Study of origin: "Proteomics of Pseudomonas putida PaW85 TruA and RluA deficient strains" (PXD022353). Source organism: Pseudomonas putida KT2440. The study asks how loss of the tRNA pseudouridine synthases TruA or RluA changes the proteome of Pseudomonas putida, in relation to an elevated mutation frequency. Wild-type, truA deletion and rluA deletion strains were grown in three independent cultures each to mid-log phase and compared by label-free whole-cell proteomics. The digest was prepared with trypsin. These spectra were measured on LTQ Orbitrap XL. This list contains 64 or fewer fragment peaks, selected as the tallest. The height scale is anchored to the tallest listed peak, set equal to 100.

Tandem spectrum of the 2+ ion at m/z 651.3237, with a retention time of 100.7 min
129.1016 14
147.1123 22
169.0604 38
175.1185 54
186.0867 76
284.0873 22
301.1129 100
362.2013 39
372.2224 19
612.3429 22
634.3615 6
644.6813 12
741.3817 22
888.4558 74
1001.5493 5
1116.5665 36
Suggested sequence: GQDIFEHISQK, 99%
Mods: none; Calculated mass: 1300.6412 Da; Mass error: -6.4 ppm; Protein match: Probable Fe(2+)-trafficking protein (PP_0285, Q88R49); Location: 27-37; Organism: Pseudomonas putida; Observed mass: 1300.633 Da
Marked peaks: 147.1123 -> y1; 362.2013 -> y3; 612.3429 -> y5; 741.3817 -> y6; 888.4558 -> y7; 1001.5493 -> y8; 1116.5665 -> y9; 186.0867 -> b2; 301.1129 -> b3; 129.1016 -> y1-H2O; 169.0604 -> b2-NH3; 284.0873 -> b3-NH3